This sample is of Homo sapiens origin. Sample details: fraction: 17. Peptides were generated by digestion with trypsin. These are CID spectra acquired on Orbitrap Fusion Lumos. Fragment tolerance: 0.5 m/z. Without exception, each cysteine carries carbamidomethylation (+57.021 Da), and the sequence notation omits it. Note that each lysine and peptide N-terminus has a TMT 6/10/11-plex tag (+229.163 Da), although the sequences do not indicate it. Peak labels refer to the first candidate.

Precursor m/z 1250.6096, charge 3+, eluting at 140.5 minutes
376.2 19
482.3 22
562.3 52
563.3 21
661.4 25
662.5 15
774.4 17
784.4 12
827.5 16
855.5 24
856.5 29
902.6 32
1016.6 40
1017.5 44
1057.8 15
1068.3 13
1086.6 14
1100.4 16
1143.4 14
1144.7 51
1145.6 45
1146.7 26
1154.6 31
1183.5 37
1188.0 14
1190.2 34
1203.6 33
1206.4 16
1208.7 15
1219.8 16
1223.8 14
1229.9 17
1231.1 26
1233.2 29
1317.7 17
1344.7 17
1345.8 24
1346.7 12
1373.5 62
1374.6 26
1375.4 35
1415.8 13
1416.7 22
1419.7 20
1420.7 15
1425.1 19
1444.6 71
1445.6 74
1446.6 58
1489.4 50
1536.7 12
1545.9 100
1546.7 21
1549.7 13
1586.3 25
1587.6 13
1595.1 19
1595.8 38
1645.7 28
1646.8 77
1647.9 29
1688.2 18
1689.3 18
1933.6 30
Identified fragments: 376.2 y1; 562.3 y2; 661.4 y3; 774.4 y4; 902.6 y5; 1016.6 y6; 1144.7 y7; 1344.7 y9; 1415.8 y10; 1100.4 b7; 1373.5 b9; 1444.6 b10; 1203.6 b18^2; 1425.1 b22^2; 1595.1 b25^2; 1688.2 b26^2; 563.3 y2 isotope; 1145.6 y7 isotope; 1374.6 b9 isotope; 1445.6 b10 isotope
Peptide call: YM(+15.99)NCGQTCIAPDYILCEASLQNQIVWK
Estimated probability: 90%
PTMs: oxidation on M2
Molecular formula: C158[13C]8H259N39[15N]2O49S4
Theoretical neutral mass: 3748.8127 Da
Precursor mass error: -1.5 ppm
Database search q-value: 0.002
From protein: Aldehyde dehydrogenase family 3 member A2 (ALDH3A2, P51648)
Residues: 234-260
Organism: Homo sapiens
Observed mass: 3748.807 Da